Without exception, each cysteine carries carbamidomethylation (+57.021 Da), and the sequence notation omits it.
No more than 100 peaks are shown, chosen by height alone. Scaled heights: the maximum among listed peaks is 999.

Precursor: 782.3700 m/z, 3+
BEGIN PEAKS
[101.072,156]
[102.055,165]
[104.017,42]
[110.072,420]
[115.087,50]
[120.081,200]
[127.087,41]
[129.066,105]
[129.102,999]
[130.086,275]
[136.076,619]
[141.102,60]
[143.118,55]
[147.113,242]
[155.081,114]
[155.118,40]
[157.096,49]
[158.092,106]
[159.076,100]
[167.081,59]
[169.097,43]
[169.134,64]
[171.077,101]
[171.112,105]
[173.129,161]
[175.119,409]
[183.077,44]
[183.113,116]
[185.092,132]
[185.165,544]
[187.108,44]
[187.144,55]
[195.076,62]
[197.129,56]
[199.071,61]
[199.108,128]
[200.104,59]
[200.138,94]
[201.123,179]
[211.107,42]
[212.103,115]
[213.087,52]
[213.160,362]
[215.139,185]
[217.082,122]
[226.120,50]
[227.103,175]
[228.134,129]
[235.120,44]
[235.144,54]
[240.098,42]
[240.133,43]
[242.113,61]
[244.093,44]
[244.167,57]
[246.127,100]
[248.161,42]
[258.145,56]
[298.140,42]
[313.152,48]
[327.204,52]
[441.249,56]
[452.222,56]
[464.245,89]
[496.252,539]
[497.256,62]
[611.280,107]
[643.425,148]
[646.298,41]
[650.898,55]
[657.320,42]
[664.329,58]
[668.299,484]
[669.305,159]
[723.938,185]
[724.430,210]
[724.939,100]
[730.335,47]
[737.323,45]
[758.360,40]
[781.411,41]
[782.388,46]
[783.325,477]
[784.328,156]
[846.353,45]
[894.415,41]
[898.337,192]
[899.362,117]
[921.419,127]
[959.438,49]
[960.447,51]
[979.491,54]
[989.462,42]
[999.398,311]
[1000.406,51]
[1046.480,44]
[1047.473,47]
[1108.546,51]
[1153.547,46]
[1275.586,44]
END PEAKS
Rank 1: VLNPSGAKTDTYVTDN(+0.98)GDGTYR
Chance of being right: 90%
Other contenders: none found
Mods: deamidation on N16
Molecular formula: C99H153N27O39
Monoisotopic mass: 2344.0819 Da
Precursor mass error: +2.7 ppm
Intensity explained: 31%
Bond coverage: 7 of 21
Taxon: Homo sapiens
Order taken from the database: V1-L2, P4-V13, T14-N16, G19-Y21
Annotation: 136.076: immonium Y; 158.092: y_1-NH3; 175.119: y_1; 185.165: a_2; 213.160: b_2; 242.113: int. PSG; 313.152: int. PSGA; 327.204: b_3; 441.249: int. PSGAK; 496.252: y_4; 497.256: y_4 isotope; 611.280: y_5; 668.299: y_6; 669.305: y_6 isotope; 999.398: y_9; 1000.406: y_9 isotope

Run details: Organism(s): Homo sapiens. Conditions of this sample: strain: HUVEC (primary human umbilical vein endothelial cells); material: endothelial cells; treatment: interleukin 1-beta; extract: cytoplasmic fraction; method: Q Exactive, data-dependent acquisition, label-free. Proteins were subjected to digestion with trypsin. Fragmentation by HCD.